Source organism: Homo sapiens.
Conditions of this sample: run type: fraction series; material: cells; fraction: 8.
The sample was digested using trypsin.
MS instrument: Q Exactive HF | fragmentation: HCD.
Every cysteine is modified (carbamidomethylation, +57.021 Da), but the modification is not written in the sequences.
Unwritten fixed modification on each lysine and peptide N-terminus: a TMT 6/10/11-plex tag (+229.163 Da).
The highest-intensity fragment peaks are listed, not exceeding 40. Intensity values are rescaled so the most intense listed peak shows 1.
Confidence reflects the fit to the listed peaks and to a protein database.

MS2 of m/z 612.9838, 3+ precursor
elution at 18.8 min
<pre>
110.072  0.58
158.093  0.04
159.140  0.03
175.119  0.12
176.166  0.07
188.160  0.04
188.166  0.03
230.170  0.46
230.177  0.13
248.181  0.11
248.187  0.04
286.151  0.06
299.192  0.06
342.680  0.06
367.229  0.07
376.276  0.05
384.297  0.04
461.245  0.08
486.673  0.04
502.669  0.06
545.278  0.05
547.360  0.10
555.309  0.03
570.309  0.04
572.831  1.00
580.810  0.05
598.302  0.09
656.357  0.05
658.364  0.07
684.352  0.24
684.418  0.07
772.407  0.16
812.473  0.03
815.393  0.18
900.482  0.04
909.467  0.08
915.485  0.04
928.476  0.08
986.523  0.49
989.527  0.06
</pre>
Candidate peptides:
1. HSTEMLHNLNQQR	99%
PTMs: only the fixed ones
Chemical formula: C73[13C]4H126N25[15N]O24S
Calculated monoisotopic mass: 1835.9264 Da
Mass error: +1.7 ppm
Share of listed intensity explained: 46%
Bonds covered: 9 of 12
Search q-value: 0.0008
From protein: POZ-, AT hook-, and zinc finger-containing protein 1 (PATZ1, Q9HBE1)
Protein's organism: Homo sapiens
Measured neutral mass: 1835.930 Da
Order taken from the database: S2-T3, N10-Q12
Peaks accounted for:
mz,ion
110.07,immonium H
230.17,cleaved tag
684.35,b_4
815.39,b_5
772.41,y_6
175.12,y_1
909.47,y_7
928.48,b_6
658.36,y_5
367.23,b_1
286.15,y_2-NH3
342.68,b_4²⁺
656.36,a_4
545.28,y_4
158.09,y_1-NH3
900.48,a_6
555.31,b_3